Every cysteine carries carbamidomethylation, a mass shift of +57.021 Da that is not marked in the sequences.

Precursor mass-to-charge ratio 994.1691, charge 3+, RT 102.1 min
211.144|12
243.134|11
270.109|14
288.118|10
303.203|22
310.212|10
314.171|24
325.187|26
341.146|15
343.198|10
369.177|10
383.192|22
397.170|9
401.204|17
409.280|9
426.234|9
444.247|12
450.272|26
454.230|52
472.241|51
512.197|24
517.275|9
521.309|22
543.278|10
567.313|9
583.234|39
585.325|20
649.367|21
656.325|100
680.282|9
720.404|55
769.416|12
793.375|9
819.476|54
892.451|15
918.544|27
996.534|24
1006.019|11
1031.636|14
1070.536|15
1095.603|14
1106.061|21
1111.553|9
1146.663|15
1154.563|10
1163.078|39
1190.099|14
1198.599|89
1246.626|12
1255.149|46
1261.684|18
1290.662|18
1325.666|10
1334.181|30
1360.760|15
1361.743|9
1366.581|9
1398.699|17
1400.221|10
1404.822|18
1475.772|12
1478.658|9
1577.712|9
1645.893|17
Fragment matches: y3+ +VGK (303.203), y4+ +F (450.272), y5+ +A (521.309), y6+ +Q (649.367), y6++ (325.187), y7+ +A (720.404), y8+ +V (819.476), y9+ +V (918.544), y10+ +L (1031.636), y11+ +D (1146.663), y12+ +D (1261.684), y13+ +V (1360.760), y14+ +D (1475.772), y16+ +GL (1645.893), y19++ +NNH (1006.019), y20++ +E (1070.536), y21++ +A (1106.061), y22++ +N (1163.078), y23++ +A (1198.599), y24++ +I (1255.149), y25++ +A (1290.662), y26++ +S (1334.181), y27++ +E (1398.699), b3+ +ALE (314.171), b4+ +S (401.204), b5+ +A (472.241), b6+ +I (585.325), y22-NH3++ (1154.563), y23-NH3++ (1190.099), y24-NH3++ (1246.626), y26-NH3++ (1325.666), b4-H2O+ (383.192), b5-H2O+ (454.230), b6-H2O+ (567.313), a5+ (444.247), int. LE (243.134), int. ESA-H2O (270.109), int. ESA (288.118), int. SAIA (343.198)
Candidate peptides:
#1 ALESAIANAENNHGLDVDDLVVAQAFVGK, probability 0.99
Modified residues: none | Error: -2.8 ppm | Bonds covered: 22 of 28 | Protein: Large ribosomal subunit protein uL22 (rplV, A0A3G8M6K9) | Location: 62-90 | Measured neutral mass: 2979.485 Da | Residues the ladder does not order: A1-L2, N11-H13, G14-L15, V27-K29

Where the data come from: Derived from Methylocystis hydrogenophila. Recorded for this sample: strain: SC2; material: cells. Digestion of the proteins employed trypsin. Instrument | Q Exactive.